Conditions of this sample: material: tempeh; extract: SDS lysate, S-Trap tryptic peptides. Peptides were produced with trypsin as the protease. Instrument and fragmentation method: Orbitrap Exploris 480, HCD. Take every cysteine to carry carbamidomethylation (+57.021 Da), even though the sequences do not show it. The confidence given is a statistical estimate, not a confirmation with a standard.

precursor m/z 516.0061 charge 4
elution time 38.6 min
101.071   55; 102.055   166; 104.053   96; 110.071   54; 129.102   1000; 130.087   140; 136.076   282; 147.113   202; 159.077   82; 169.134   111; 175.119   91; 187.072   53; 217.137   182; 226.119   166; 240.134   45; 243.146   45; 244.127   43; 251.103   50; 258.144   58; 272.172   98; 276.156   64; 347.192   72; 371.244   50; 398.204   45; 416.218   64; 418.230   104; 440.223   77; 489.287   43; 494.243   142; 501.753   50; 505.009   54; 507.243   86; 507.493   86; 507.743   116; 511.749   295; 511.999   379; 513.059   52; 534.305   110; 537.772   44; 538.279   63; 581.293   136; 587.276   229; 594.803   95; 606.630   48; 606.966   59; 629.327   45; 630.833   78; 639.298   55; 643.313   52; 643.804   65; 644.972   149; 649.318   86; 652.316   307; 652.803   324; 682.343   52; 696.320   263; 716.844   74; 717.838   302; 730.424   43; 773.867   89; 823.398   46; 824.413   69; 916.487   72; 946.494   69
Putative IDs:
#1 KDATVNKMGEYKDYAAEK [99%]
Modifications: none
Theoretical neutral mass: 2059.9885 Da
Precursor mass error: +3.3 ppm
Intensity explained: 61%
Backbone bonds with an ion: 14 of 17
Measured neutral mass: 2059.995 Da
Residues the ladder does not order: A3-T4, K7-M8, G9-E10
Matched peaks: 129.102 is y1-H2O | 511.999 is p-NH3(4+) isotope | 511.749 is p-NH3(4+) | 136.076 is imm. Y | 696.320 is y6 | 587.276 is y10(2+) | 147.113 is y1 | 102.055 is imm. E | 226.119 is b2-H2O | 644.972 is y17(3+) | 494.243 is y8(2+) | 130.087 is y1-NH3 | 581.293 is y5 | 418.230 is y4 | 104.053 is imm. M | 773.867 is y13(2+) | 159.077 is internal-DA-CO | 716.844 is y12(2+) | 347.192 is y3 | 824.413 is y7 | 276.156 is y2 | 416.218 is b4 | 606.966 is y16(3+) isotope | 258.144 is b5(2+) | 187.072 is internal-DA | 606.630 is y16(3+) | 823.398 is y14(2+) | 398.204 is b4-H2O | 629.327 is b6 | 243.146 is internal-NK | 537.772 is b10(2+) | 244.127 is b2